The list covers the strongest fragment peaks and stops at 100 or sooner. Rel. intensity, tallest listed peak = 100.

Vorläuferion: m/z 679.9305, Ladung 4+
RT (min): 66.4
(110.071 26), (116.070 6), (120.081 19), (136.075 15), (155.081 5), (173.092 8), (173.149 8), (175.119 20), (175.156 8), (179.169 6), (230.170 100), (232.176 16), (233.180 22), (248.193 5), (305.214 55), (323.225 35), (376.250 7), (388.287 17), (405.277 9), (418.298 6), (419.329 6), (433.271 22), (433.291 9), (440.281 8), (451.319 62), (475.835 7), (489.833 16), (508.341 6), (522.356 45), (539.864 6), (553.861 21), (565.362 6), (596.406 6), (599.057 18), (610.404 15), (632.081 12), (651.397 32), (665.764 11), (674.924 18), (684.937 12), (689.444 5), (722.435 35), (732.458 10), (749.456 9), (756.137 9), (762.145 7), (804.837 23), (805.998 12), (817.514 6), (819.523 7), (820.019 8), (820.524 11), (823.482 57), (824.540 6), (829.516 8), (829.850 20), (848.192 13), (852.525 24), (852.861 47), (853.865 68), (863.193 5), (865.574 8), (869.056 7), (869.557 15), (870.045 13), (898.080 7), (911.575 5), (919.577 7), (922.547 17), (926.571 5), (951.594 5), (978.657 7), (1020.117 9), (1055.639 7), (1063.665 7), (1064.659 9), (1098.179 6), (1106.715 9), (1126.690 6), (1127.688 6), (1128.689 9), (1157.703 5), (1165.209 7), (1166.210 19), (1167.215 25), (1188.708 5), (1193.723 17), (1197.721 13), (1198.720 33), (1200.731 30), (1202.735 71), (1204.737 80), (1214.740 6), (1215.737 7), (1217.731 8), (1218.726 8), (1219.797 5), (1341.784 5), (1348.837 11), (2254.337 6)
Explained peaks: y1 (451.319), y2 (522.356), y3 (651.397), y4 (722.435), y5 (823.482), y6 (922.547), y8²⁺ (749.456), y9²⁺ (805.998), y11²⁺ (926.571), y12³⁺ (762.145), b1 (433.271), b2 (865.574), b2²⁺ (433.291), b3 (978.657), b3²⁺ (489.833), b4 (1106.715), b4²⁺ (553.861), b5 (1219.797), b5²⁺ (610.404), b7²⁺ (898.080), b7³⁺ (599.057), b8³⁺ (632.081), b9³⁺ (665.764), b10³⁺ (689.444), b11²⁺ (1098.179), b11³⁺ (732.458), b12³⁺ (756.137), a1 (405.277), tag ion (305.214)
Putative IDs:
1. [TMTpro]-QK[TMTpro]LQLE[Methyl]K[TMTpro]VTAEAK[TMTpro], 75%

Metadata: Sample source (organism): Homo sapiens. Digested with trypsin. The measurements used Orbitrap Exploris 480 as the mass spectrometer and HCD for fragmentation.